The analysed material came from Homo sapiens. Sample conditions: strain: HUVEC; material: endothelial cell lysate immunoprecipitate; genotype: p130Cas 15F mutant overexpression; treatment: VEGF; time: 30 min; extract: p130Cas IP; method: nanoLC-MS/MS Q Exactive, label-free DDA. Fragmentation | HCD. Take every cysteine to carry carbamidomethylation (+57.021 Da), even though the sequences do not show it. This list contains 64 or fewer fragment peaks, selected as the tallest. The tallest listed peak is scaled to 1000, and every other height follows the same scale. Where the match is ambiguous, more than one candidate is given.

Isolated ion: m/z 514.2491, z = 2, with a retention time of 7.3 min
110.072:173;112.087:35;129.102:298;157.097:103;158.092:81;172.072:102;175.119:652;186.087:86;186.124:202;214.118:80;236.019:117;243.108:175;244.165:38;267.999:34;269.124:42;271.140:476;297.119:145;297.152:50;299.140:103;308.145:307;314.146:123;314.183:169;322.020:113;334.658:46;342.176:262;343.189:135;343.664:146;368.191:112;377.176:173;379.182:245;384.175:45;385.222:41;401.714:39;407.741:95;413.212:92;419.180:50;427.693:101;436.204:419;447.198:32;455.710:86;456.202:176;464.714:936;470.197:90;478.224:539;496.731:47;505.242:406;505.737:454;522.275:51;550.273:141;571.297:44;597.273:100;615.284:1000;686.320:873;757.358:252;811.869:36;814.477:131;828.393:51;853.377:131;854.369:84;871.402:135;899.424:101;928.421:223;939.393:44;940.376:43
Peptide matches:
#1 VGNAAHTSDR (firm)
Theoretical neutral mass: 1026.4843 Da
Mass error: -0.6 ppm
Matched intensity: 84%
Backbone bonds with an ion: 8 of 9
Protein: Breast cancer anti-estrogen resistance protein 1 (BCAR1, P56945)
What each peak is: imm H (110.07), imm R-NH3 (112.09), a2 (129.10), b2 (157.10), y1-NH3 (158.09), int. GN (172.07), y1 (175.12), int. NA (186.09), int. GNA (243.11), b3 (271.14), y5-H2O²⁺ (299.14), y5²⁺ (308.15), int. GNAA (314.15), a4 (314.18), y6-H2O²⁺ (334.66), b4 (342.18), y6²⁺ (343.66), y3 (377.18), y7²⁺ (379.18), a5 (385.22), b5 (413.21), y8-NH3²⁺ (427.69), y8²⁺ (436.20), y9-H2O²⁺ (455.71), y9-NH3²⁺ (456.20), y9²⁺ (464.71), y4 (478.22), precursor-H2O²⁺ (505.24), precursor-NH3²⁺ (505.74), a6 (522.28), b6 (550.27), y5-H2O (597.27), y5 (615.28), y6 (686.32), y7 (757.36), b9 (853.38), y8-NH3 (854.37), y8 (871.40), y9 (928.42)